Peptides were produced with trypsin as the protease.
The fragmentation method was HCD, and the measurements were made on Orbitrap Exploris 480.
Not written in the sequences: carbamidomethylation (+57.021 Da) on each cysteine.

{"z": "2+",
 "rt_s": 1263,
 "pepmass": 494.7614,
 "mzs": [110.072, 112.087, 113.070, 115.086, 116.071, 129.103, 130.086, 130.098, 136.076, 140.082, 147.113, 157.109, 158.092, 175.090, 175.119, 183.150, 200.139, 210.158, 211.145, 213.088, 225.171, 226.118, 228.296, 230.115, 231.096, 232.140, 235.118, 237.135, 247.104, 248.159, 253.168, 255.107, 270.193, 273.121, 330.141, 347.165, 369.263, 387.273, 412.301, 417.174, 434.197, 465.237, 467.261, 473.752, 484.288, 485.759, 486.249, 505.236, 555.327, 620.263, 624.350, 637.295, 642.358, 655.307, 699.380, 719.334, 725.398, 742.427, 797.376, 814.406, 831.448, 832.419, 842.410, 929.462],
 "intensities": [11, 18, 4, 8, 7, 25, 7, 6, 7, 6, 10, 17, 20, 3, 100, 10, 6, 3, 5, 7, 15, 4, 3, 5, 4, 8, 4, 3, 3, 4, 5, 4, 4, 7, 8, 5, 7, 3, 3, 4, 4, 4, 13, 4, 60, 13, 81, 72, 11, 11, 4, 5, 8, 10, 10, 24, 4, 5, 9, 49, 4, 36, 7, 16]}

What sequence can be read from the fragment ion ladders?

At charge 2+, a precursor m/z of 494.7614 gives a neutral mass of 987.508 Da.

Start at 19.018 (water plus a proton) and follow the y series from the C-terminus:
y1 175.119: +156.101 = R
y3 347.165: +172.046 = a gap, perhaps D + G
y4 434.197: +87.032 = S
y5 505.236: +71.039 = A
y6 620.263: +115.027 = D
y7 719.334: +99.071 = V
y8 832.419: +113.085 = L/I
Interval from the last y ion to the full peptide (MH+): 156.10 = R

Starting from a proton (1.007), the b series reads from the N-terminus:
b2 270.193: +269.186 = a gap, perhaps L/I + R
b3 369.263: +99.070 = V
b4 484.288: +115.025 = D
b5 555.327: +71.039 = A
b6 642.358: +87.031 = S
b7 699.380: +57.022 = G
b8 814.406: +115.026 = D
Between the last b ion and the whole peptide (MH+ - H2O): 156.10 = R

Match: RIVDASGDR, calculated mass 987.510 Da. Telling L from I takes more than these masses.

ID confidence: 0.99
Interpreted peaks: 112.087 [immonium R-NH3], 157.109 [y1-H2O], 158.092 [y1-NH3], 175.119 [y1], 253.168 [b2-NH3], 270.193 [b2], 273.121 [y2-NH3], 330.141 [y3-NH3], 347.165 [y3], 369.263 [b3], 417.174 [y4-NH3], 434.197 [y4], 467.261 [b4-NH3], 484.288 [b4], 485.759 [precursor-H2O++], 486.249 [precursor-NH3++], 505.236 [y5], 555.327 [b5], 620.263 [y6], 624.350 [b6-H2O], 642.358 [b6], 699.380 [b7], 719.334 [y7], 797.376 [b8-NH3], 814.406 [b8], 832.419 [y8]